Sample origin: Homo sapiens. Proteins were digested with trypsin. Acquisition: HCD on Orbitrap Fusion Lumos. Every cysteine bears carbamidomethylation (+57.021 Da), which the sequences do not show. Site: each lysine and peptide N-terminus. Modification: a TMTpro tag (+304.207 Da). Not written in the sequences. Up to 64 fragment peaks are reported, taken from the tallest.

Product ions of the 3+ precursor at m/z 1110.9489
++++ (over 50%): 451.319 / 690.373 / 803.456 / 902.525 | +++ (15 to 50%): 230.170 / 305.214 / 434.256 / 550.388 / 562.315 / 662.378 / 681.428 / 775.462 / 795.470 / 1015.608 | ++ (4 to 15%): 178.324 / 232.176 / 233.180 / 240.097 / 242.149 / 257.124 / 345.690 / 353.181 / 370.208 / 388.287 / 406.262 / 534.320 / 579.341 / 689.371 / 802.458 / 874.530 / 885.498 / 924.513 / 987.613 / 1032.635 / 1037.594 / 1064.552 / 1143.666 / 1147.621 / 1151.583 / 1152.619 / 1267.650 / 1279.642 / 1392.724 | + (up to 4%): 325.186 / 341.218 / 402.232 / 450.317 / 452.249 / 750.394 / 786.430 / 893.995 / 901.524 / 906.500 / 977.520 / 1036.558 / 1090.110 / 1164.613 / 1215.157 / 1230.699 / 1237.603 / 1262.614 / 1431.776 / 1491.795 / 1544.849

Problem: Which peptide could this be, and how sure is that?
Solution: EQQIVIQSSGGLSKDDIENMVK
P(correct): 99%
Next best: -

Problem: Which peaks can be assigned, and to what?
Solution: 451.319: y(1)+ | 550.388: y(2)+ | 681.428: y(3)+ | 341.218: y(3)++ | 795.470: y(4)+ | 924.513: y(5)+ | 1037.594: y(6)+ | 1152.619: y(7)+ | 1267.650: y(8)+ | 893.995: y(10)++ | 1215.157: y(17)++ | 434.256: b(1)+ | 562.315: b(2)+ | 690.373: b(3)+ | 803.456: b(4)+ | 902.525: b(5)+ | 1015.608: b(6)+ | 1143.666: b(7)+ | 1230.699: b(8)+ | 1431.776: b(11)+ | 1544.849: b(12)+ | 1090.110: b(15)++ | 1147.621: b(16)++ | 906.500: y(5)-H2O+ | 786.430: b(4)-NH3+ | 885.498: b(5)-NH3+ | 406.262: a(1)+ | 534.320: a(2)+ | 662.378: a(3)+ | 775.462: a(4)+ | 874.530: a(5)+ | 987.613: a(6)+ | 242.149: internal-QI | 257.124: internal-QQ | 370.208: internal-QQI | 750.394: internal-SKDD | 305.214: tag ion

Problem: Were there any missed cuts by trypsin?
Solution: The number of missed sites is 1: after K14.

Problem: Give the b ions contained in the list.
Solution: b1, b2, b3, b4, b5, b6, b7, b8, b11, b12, b15 and b16.

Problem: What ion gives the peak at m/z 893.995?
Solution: The ion observed at m/z 893.995 is y(10)++. It represents the last 10 residues (SKDDIENMVK), charge 2+.

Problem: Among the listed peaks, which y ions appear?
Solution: y1, y2, y3, y4, y5, y6, y7, y8, y10 and y17.